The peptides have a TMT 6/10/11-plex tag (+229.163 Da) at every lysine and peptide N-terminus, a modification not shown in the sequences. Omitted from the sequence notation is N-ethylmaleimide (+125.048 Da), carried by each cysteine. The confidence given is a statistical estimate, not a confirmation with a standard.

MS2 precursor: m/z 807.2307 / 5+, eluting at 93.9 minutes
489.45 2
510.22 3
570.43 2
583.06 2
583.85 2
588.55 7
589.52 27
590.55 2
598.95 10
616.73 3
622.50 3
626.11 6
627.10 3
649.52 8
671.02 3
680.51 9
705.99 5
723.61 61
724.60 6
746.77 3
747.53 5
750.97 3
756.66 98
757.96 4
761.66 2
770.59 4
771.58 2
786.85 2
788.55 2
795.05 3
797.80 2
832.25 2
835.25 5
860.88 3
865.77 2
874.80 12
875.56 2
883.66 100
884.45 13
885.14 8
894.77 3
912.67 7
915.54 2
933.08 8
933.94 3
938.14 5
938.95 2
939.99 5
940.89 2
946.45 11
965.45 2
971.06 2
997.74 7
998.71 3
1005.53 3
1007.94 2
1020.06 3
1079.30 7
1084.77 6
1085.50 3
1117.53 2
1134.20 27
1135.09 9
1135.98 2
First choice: KMGEDMHTIGFGIYEVPEELTGQTNIHLGK, high
Chemical formula: C171[13C]12H290N41[15N]3O53S2
Precursor mass error: +1.6 ppm
Intensity explained: 59%
Cleavages seen: 5 of 29
Precursor neutral mass: 4031.117 Da
Matched peaks: y9++ = 598.95, y10++ = 649.52, b15+++ = 723.61, a3+ = 747.53, b16+++ = 756.66, y14++ = 883.66, y15++ = 933.08, b21+++ = 946.45, y16++ = 997.74, b16++ = 1134.20

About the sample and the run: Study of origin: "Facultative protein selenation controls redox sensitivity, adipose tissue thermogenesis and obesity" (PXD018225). The sample was taken from Mus musculus. Digestion: trypsin. Recorded with CID fragmentation (instrument: LTQ Orbitrap Velos). The fragment scans are low resolution (about ±0.5 m/z).